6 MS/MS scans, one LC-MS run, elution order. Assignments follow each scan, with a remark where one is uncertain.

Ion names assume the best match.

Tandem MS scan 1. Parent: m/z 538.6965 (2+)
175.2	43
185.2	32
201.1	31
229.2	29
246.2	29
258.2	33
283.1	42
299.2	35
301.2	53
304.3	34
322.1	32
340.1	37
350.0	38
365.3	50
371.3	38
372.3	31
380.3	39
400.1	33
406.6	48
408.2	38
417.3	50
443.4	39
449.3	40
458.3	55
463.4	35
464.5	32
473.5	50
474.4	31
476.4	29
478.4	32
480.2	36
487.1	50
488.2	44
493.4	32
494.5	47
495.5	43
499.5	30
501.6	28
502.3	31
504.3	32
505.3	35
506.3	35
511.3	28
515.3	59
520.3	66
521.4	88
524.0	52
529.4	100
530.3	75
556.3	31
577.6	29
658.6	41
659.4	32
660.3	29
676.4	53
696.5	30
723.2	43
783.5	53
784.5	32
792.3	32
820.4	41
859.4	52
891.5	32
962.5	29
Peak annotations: none
Matches: not identified
Measured neutral mass: 1075.378 Da

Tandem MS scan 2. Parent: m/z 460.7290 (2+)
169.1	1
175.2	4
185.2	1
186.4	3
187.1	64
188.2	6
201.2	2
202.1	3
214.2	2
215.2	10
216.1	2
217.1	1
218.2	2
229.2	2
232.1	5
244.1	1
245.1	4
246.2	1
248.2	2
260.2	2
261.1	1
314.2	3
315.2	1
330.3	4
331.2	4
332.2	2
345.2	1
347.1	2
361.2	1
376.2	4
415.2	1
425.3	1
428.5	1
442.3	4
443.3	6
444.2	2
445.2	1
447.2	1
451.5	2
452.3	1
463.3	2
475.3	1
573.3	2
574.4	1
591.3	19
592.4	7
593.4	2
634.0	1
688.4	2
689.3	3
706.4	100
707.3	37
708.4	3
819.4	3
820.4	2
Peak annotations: 175.2 -> y1+ +R | 232.1 -> y2+ +G | 331.2 -> y3+ +V | 591.3 -> y5+ +EM | 706.4 -> y6+ +D | 819.4 -> y7+ +I | 215.2 -> b2+ +TI | 330.3 -> b3+ +D | 314.2 -> y3-NH3+ | 688.4 -> y6-H2O+ | 187.1 -> a2+ | 592.4 -> y5+ M+1 | 707.3 -> y6+ M+1 | 820.4 -> y7+ M+1
Matches:
  TIDEMVGR [90%]
Calculated mass: 919.4433 Da; Measured neutral mass: 919.443 Da

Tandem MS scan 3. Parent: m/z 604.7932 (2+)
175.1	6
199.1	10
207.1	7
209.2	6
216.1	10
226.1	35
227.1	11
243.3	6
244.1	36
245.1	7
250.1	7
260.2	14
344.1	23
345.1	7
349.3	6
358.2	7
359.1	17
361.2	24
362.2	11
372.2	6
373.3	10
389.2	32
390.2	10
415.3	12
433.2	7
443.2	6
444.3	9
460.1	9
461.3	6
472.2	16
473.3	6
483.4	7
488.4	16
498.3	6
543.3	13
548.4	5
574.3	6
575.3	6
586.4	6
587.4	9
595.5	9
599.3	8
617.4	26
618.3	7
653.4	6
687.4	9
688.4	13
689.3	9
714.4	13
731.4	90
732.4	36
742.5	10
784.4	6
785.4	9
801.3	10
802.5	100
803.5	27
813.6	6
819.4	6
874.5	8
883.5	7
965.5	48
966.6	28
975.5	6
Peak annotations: 260.2 -> y2+ +IK | 373.3 -> y3+ +L | 488.4 -> y4+ +D | 617.4 -> y5+ +E | 731.4 -> y6+ +N | 802.5 -> y7+ +A | 965.5 -> y8+ +Y | 483.4 -> y8++ | 244.1 -> b2+ +EN | 243.3 -> y2-NH3+ | 599.3 -> y5-H2O+ | 714.4 -> y6-NH3+ | 784.4 -> y7-H2O+ | 785.4 -> y7-NH3+ | 226.1 -> b2-H2O+ | 389.2 -> b3-H2O+ | 460.1 -> b4-H2O+ | 574.3 -> b5-H2O+ | 575.3 -> b5-NH3+ | 819.4 -> b7-NH3+ | 216.1 -> a2+ | 618.3 -> y5+ M+1 | 732.4 -> y6+ M+1 | 803.5 -> y7+ M+1 | 966.6 -> y8+ M+1
Matches:
  ENYANEDLIK [99%]
Calculated mass: 1207.5721 Da; Measured neutral mass: 1207.572 Da

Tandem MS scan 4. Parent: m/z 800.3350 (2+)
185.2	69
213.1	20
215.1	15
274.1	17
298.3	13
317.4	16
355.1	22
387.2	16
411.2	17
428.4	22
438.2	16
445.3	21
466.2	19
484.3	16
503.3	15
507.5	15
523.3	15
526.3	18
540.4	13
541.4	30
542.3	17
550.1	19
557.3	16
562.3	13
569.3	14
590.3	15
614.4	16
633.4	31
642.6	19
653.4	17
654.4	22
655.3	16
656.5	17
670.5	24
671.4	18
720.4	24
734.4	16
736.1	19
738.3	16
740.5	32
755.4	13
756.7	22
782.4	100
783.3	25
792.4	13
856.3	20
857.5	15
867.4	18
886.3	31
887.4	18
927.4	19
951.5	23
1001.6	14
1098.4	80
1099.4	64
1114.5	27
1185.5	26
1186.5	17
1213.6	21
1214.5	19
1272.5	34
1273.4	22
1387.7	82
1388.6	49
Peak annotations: none
Matches: unknown
Measured neutral mass: 1598.655 Da

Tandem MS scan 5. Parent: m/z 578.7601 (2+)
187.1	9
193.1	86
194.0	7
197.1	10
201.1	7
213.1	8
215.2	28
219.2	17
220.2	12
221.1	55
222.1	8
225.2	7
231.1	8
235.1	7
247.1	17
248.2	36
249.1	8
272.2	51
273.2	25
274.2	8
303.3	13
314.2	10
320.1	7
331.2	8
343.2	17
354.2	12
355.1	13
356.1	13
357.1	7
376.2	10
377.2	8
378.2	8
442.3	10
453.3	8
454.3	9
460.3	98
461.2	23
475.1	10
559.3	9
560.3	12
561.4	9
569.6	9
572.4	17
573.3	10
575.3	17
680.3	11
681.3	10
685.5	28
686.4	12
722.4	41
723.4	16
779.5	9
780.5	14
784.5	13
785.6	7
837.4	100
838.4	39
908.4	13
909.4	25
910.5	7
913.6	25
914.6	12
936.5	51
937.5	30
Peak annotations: 248.2 -> y2+ +TK | 460.3 -> y4+ +PD | 575.3 -> y5+ +D | 722.4 -> y6+ +F | 837.4 -> y7+ +D | 936.5 -> y8+ +V | 221.1 -> b2+ +GY | 320.1 -> b3+ +V | 909.4 -> b8+ | 231.1 -> y2-NH3+ | 442.3 -> y4-H2O+ | 193.1 -> a2+ | 461.2 -> y4+ M+1 | 723.4 -> y6+ M+1 | 838.4 -> y7+ M+1 | 910.5 -> b8+ M+1 | 937.5 -> y8+ M+1
Matches:
  GYVDFDPDTK [85%]
Calculated mass: 1155.5084 Da; Measured neutral mass: 1155.506 Da

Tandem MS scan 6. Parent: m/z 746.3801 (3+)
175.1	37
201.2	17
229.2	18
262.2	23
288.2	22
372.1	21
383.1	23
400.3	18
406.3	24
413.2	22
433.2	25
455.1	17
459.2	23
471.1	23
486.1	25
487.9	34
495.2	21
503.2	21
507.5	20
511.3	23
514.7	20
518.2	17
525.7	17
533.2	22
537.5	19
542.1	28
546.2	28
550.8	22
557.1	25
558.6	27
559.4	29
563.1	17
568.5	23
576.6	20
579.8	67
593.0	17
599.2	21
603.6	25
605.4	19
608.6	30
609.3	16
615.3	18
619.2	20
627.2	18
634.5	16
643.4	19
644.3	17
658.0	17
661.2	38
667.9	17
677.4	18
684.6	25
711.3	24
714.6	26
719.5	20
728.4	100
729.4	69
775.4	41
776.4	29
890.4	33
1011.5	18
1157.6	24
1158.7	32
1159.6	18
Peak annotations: none
Matches: unassigned
Measured neutral mass: 2236.118 Da

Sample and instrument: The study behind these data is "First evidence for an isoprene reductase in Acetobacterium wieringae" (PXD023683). An anaerobic enrichment culture dominated by Acetobacterium wieringae (with a minor Comamonas sp.) was grown on H2/bicarbonate with or without isoprene to find proteins involved in isoprene reduction to methylbutene. Label-free comparative metaproteomics of replicate cultures from both conditions was combined with metagenome-assembled genomes. Pooled cell aggregates bead-beaten, 30 kDa filter washed, FASP with DTT/iodoacetamide and trypsin; nanoLC C18 30 min gradient, Orbitrap Fusion Lumos positive ESI data-dependent acquisition, label-free. Recorded for this sample: organism: enrichment culture (Acetobacterium wieringae and Comamonas sp.); material: cells; medium: H2/bicarbonate minimal medium; treatment: isoprene; time: 10 days. Protease for the digest: trypsin. Acquired on Orbitrap Fusion Lumos with HCD. Fragment tolerance: 0.5 m/z.